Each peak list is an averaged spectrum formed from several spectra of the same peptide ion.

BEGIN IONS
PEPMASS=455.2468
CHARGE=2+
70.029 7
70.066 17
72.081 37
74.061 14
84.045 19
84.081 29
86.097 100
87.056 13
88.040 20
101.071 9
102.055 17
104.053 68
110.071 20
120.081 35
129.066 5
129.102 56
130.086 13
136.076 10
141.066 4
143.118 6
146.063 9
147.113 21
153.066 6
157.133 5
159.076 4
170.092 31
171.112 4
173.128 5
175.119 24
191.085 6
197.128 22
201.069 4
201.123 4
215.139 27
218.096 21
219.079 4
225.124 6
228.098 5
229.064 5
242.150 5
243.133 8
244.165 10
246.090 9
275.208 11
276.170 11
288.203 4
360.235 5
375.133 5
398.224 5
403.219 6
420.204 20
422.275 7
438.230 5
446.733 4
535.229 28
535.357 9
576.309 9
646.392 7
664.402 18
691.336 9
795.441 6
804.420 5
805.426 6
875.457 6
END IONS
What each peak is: 86.097 Imm-L/I, 104.053 Imm-M, 129.102 y1-H2O, 120.081 Imm-F, 84.081 Imm-K-NH3, 147.113 y1, 218.096 a2, 84.045 Imm-E-H2O, 664.402 y5, 102.055 Imm-E, 87.056 a1, 130.086 y1-NH3, 275.208 y2, 246.090 b2, 535.357 y4, 422.275 y3, 646.392 y5-H2O, 795.441 y6, 375.133 b3, 229.064 b2-NH3, 398.224 y6 2+, 446.733 precursor-NH3 2+
Shortlist:
  NMELFKK, very high
Molecular formula: C41H68N10O11S
Theoretical neutral mass: 908.4790 Da
Intensity explained: 51%
Cleavages seen: 6 of 6
Stretches of unproven order: none

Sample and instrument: Species sampled: Escherichia coli. The experiment used HCD for fragmentation.